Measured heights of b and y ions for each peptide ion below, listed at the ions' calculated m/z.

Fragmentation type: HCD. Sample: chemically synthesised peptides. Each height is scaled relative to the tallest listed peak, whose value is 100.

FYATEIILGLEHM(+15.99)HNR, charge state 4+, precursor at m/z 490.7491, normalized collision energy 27
175.119	2	y1
289.162	3	y2
311.139	5	b2
355.661	7	y5++
374.854	7	y9+++
382.176	3	b3
412.549	2	y10+++
420.182	5	y6++
426.221	5	y3
476.725	7	y7++
483.224	2	b4
505.235	98	y8++
561.777	100	y9++
573.256	3	y4
612.266	15	b5
618.319	33	y10++
674.861	8	y11++
710.315	5	y5
725.350	19	b6
739.383	6	y12++
789.906	3	y13++
838.435	5	b7
839.358	2	y6
1009.463	2	y8

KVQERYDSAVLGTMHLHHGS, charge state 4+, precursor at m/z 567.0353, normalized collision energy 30
106.050	62	y1
163.071	12	y2
300.130	62	y3
344.170	38	y6++
409.690	12	y7++
437.189	38	y4
460.235	38	b7++
539.270	25	b9++
545.267	62	y10++
550.273	38	y5
572.623	25	b15+++
588.804	50	b10++
594.801	12	y11++
637.304	25	y17+++
645.346	25	b11++
656.004	38	b17+++
673.835	50	y13++
679.990	100	y18+++
687.332	50	y6
713.013	100	y19+++
724.381	38	b13++
731.349	25	y14++
914.972	25	b16++
976.442	25	y9

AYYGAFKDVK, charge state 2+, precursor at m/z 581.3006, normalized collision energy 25
147.113	15	y1
235.108	38	b2
246.181	100	y2
361.208	4	y3
382.719	2	y7++
398.171	6	b3
455.193	3	b4
464.250	63	y8++
489.303	4	y4
526.230	3	b5
545.782	17	y9++
636.372	11	y5
673.298	2	b6
707.409	8	y6
764.430	49	y7
801.393	1	b7
916.420	89	b8
927.493	64	y8
1015.488	12	b9

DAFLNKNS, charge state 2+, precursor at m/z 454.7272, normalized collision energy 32
106.050	26	y1
187.071	98	b2
220.093	12	y2
334.140	55	b3
348.188	60	y3
361.695	8	y6++
447.224	4	b4
462.231	100	y4
575.315	79	y5
722.383	40	y6
803.405	13	b7